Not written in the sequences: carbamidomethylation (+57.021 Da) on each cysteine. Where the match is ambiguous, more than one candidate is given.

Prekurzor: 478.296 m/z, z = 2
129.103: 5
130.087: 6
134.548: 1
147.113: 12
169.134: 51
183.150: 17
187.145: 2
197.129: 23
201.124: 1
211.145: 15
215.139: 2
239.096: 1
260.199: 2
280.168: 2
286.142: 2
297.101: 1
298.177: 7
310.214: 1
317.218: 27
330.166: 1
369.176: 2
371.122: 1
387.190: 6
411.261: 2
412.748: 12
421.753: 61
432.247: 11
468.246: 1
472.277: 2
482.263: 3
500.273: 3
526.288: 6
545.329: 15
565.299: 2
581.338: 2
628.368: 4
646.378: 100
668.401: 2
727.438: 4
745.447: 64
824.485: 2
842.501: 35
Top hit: LPVTLDGLK
Assignment confidence: 99%
Also possible: none
PTMs: none; Molecular formula: C44H78N10O13; Calculated mass: 954.5750 Da; Matched intensity: 96%; Bonds covered: 8 of 8; Neutral mass: 954.577 Da; Stretches of unproven order: none
Ion assignments: y1-H2O = 129.10, y1-NH3 = 130.09, y1 = 147.11, internal PV-CO = 169.13, a2 = 183.15, internal TL-CO = 187.15, internal PV = 197.13, internal VT = 201.12, b2 = 211.15, internal TL = 215.14, y2 = 260.20, internal PVT-H2O = 280.17, internal LDG = 286.14, internal PVT = 298.18, b3 = 310.21, y3 = 317.22, internal TLD = 330.17, internal TLDG = 387.19, b4 = 411.26, y8-H2O^2+ = 412.75, y8^2+ = 421.75, y4 = 432.25, internal PVTLD = 526.29, y5 = 545.33, y6-H2O = 628.37, y6 = 646.38, y7-H2O = 727.44, y7 = 745.45, y8-H2O = 824.49, y8 = 842.50

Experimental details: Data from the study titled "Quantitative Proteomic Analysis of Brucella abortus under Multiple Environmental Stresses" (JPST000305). Sample source (organism): Brucella abortus. Experimental condition: strain: 104-M; material: cells. Protein digestion was performed with trypsin. Spectrometer: Q Exactive.